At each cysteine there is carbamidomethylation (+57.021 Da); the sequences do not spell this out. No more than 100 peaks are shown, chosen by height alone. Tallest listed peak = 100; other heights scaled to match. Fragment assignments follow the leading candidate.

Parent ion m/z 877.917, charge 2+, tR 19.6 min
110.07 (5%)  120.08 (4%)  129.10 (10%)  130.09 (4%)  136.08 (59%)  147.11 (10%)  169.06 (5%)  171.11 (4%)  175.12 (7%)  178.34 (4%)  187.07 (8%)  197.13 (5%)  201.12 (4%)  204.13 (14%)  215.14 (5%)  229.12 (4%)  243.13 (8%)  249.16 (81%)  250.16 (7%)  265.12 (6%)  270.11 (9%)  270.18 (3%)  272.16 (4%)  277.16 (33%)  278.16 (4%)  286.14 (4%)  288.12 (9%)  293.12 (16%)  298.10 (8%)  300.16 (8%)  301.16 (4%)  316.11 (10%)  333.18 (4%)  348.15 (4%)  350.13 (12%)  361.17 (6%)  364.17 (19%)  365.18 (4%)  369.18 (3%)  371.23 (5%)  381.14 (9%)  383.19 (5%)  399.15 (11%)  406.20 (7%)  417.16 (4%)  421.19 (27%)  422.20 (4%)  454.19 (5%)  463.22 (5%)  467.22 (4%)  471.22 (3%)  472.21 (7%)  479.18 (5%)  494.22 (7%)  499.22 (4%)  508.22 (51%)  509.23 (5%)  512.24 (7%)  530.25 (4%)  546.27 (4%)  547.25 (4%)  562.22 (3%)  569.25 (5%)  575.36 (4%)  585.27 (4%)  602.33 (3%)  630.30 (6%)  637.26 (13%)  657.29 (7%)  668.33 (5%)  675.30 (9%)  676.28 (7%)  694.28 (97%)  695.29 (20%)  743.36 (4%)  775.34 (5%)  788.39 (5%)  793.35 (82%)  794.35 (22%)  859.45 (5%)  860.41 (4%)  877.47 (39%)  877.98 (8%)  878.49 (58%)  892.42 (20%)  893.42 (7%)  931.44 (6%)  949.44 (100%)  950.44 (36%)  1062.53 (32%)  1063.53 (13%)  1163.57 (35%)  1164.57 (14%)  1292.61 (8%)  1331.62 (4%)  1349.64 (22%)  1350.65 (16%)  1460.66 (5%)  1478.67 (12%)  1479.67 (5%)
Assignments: 147.11 [y1 +K]; 204.13 [y2 +G]; 364.17 [y3 +C]; 421.19 [y4 +G]; 508.22 [y5 +S]; 637.26 [y6 +E]; 694.28 [y7 +G]; 793.35 [y8 +V]; 892.42 [y9 +V]; 949.44 [y10 +G]; 1062.53 [y11 +L]; 1163.57 [y12 +T]; 1292.61 [y13 +E]; 1349.64 [y14 +G]; 1478.67 [y15 +E]; 277.16 [b2 +LY]; 406.20 [b3 +E]; 463.22 [b4 +G]; 129.10 [y1-H2O]; 130.09 [y1-NH3]; 775.34 [y8-H2O]; 931.44 [y10-H2O]; 1331.62 [y14-H2O]; 1460.66 [y15-H2O]; 675.30 [b6-H2O]; 788.39 [b7-H2O]; 249.16 [a2]; 169.06 [int(EG-H2O)]; 171.11 [int(LG)]; 187.07 [int(EG)]; 197.13 [int(TL-H2O)]; 215.14 [int(TL)]; 265.12 [int(YE-CO)]; 270.11 [int(GET-H2O)]; 270.18 [int(LGV)]; 272.16 [int(TLG)]; 286.14 [int(VGE)]; 288.12 [int(GET)]; 293.12 [int(YE)]; 298.10 [int(EGE-H2O)]; 316.11 [int(EGE)]; 350.13 [int(YEG)]; 371.23 [int(TLGV)]; 417.16 [int(EGET)]; 479.18 [int(YEGE)]; 136.08 [imm Y]; 250.16 [a2 iso1]; 278.16 [b2 iso1]; 509.23 [y5 iso1]; 695.29 [y7 iso1]; 794.35 [y8 iso1]; 893.42 [y9 iso1]; 950.44 [y10 iso1]; 1063.53 [y11 iso1]; 1164.57 [y12 iso1]; 1350.65 [y14 iso1]; 1479.67 [y15 iso1]
Peptide call: LYEGETLGVVGESGCGK
Confidence: 99%
Molecular formula: C74H119N19O28S; Share of listed intensity explained: 77%; Cleavages seen: 15 of 16; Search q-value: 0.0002; Protein match: Oligopeptide ABC transporter, ATP-binding protein (VC_1095, Q9KT10); Protein positions: 50-66; Protein's organism: Vibrio cholerae; Order not fixed by the main ion series: L1-Y2

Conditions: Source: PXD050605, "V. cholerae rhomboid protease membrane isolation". The sample was sourced from Vibrio cholerae O1 biovar El Tor str. N16961. Membrane fractions of Vibrio cholerae wild type, a glpG deletion mutant and an rssP insertion mutant were compared by label-free proteomics. The aim was to find proteins that need the rhomboid proteases GlpG or RssP for membrane localization. Cells lysed by French Press, membranes pelleted by ultracentrifugation, SDS-PAGE gel cut into 10 bands, in-gel trypsin digestion, nanoLC-MS/MS on Orbitrap Fusion Lumos, data-dependent acquisition. Conditions of this sample: strain: N16961; material: membrane fraction; fraction: gel band 10. For digestion, trypsin was used. The instrument was Orbitrap Fusion Lumos.